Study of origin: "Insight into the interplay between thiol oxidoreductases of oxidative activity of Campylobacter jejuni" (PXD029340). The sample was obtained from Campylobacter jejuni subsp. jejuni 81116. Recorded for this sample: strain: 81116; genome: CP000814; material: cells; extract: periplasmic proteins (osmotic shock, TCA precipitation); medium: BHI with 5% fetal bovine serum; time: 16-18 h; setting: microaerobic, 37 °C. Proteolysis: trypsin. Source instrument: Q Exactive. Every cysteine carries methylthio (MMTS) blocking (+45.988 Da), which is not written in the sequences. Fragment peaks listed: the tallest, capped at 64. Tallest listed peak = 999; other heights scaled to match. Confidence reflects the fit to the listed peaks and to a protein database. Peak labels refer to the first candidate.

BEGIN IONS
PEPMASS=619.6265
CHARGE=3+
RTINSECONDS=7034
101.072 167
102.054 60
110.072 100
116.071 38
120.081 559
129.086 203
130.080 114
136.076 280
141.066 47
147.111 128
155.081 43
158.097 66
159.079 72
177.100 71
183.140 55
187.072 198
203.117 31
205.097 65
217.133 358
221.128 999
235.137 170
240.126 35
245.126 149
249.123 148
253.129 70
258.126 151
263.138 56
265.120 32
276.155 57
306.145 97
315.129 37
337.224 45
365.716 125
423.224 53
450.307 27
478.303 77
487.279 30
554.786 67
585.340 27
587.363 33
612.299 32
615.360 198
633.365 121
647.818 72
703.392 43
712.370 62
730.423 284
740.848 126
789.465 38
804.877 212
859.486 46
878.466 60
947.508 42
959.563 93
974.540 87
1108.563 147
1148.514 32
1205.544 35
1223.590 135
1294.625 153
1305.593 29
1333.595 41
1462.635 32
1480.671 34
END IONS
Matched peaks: 147.111 is y(1) +K, 276.155 is y(2) +E, 423.224 is y(3) +F, 633.365 is y(5) +PL, 789.465 is y(6) +R, 959.563 is y(8) +GL, 1108.563 is y(9) +C, 554.786 is y(9) 2+, 1223.590 is y(10) +D, 612.299 is y(10) 2+, 1294.625 is y(11) +A, 647.818 is y(11) 2+, 740.848 is y(13) 2+ +GE, 804.877 is y(15) 2+ +GA, 249.123 is b(2) +TF, 306.145 is b(3) +G, 221.128 is a(2), 187.072 is int. GE, 205.097 is int. FG, 315.129 is int. GAGE, 102.054 is immonium E, 120.081 is immonium F
Peptide: TFGAGEADCGLRPLFEK (secure, 99%)
Precursor mass error: -1.1 ppm; Cleavages seen: 12 of 16; Protein match: Prothrombin (F2, P00735); Organism: Bos taurus; Measured neutral mass: 1855.858 Da; Order not fixed by the main ion series: T1-F2, G5-E6, G10-L11, P13-L14